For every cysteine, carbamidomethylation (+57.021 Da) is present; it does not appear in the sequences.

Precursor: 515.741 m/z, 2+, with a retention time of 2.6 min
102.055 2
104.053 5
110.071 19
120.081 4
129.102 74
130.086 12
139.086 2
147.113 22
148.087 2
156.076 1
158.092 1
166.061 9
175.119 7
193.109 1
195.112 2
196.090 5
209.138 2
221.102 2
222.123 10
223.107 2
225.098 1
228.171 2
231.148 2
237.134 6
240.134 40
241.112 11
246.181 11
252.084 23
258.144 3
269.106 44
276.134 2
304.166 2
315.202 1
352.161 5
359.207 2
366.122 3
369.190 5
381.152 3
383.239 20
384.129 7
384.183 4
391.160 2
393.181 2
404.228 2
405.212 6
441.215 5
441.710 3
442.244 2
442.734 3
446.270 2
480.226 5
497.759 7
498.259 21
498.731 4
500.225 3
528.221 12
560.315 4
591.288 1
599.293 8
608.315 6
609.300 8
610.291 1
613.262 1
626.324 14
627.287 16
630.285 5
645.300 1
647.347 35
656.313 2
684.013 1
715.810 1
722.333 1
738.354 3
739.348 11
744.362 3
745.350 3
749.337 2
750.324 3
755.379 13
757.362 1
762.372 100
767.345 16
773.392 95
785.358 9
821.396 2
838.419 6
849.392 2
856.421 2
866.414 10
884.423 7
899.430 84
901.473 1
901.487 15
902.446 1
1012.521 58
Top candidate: MHDSNTGIR
Match probability: 0.99
Mods: none; Monoisotopic mass: 1029.4662 Da; Share of listed intensity explained: 33%; Backbone bonds with an ion: 6 of 8; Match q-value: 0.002; Order not fixed by the main ion series: T6-I8
Peak annotations:
mz,ion
762.372,y7
899.430,y8
269.106,b2
647.347,y6
110.071,imm H
241.112,a2
384.129,b3
175.119,y1
441.215,y8-H2O^2
104.053,imm M
560.315,y5
744.362,y7-H2O
441.710,y8-NH3^2
745.350,y7-NH3
366.122,b3-H2O
446.270,y4
158.092,y1-NH3
Likely interfering peptide: EKFQDHVK/2 at m/z 515.77, with y1 147.113, y2 246.181, b2 258.144, y3 383.239, b3 405.212, y5 626.324, y6 773.392, b6 785.358, b7 884.423, y7 901.487

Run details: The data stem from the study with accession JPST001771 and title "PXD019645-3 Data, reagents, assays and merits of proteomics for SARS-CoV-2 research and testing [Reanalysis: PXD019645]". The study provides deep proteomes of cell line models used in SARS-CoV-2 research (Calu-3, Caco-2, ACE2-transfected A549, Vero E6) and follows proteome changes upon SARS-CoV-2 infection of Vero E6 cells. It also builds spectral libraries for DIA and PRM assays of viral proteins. Sample conditions: material: cells. Proteolysis: trypsin. The mass spectrometer used for acquisition was Orbitrap Fusion Lumos.